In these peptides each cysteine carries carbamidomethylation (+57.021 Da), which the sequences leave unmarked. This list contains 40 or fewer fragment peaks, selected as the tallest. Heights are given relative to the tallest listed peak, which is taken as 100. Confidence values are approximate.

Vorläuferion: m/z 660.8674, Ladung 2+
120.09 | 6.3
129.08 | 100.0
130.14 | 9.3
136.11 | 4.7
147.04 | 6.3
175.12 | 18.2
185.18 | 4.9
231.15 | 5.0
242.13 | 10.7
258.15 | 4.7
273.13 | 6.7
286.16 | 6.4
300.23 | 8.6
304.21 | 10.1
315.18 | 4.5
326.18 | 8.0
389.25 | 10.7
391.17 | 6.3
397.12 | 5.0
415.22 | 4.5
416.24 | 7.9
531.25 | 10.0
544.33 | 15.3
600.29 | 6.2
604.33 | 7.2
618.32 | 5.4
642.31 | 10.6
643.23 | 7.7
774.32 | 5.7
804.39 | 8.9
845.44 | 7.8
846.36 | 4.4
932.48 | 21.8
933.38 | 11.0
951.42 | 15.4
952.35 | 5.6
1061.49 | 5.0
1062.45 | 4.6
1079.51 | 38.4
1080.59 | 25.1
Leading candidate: IKFSADDIQRK (confidence 0.99)
PTMs: none; Theoretical neutral mass: 1319.7197 Da; Mass error: +0.4 ppm; Explained intensity: 65%; Precursor neutral mass: 1319.720 Da; Residues whose order the peaks leave open: I8-R10
Explained peaks: 129.08 [y_1-H2O], 1079.51 [y_9], 1080.59 [y_9 13C], 932.48 [y_8], 544.33 [y_4], 933.38 [y_8 13C], 242.13 [b_2], 389.25 [b_3], 642.31 [y_5-NH3], 531.25 [y_9-H2O(2+)], 845.44 [y_7], 604.33 [y_10(2+)], 286.16 [y_2-NH3], 120.09 [imm(F)], 147.04 [y_1], 774.32 [y_6], 1061.49 [y_9-H2O], 846.36 [y_7 13C]

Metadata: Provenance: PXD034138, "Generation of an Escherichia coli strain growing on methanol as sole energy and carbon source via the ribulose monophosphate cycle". The sample was sourced from Escherichia coli. The sample: material: cells. Proteolytic enzyme: trypsin. The peptides were measured on Orbitrap Fusion Lumos. Fragment m/z values are accurate only to about 0.5.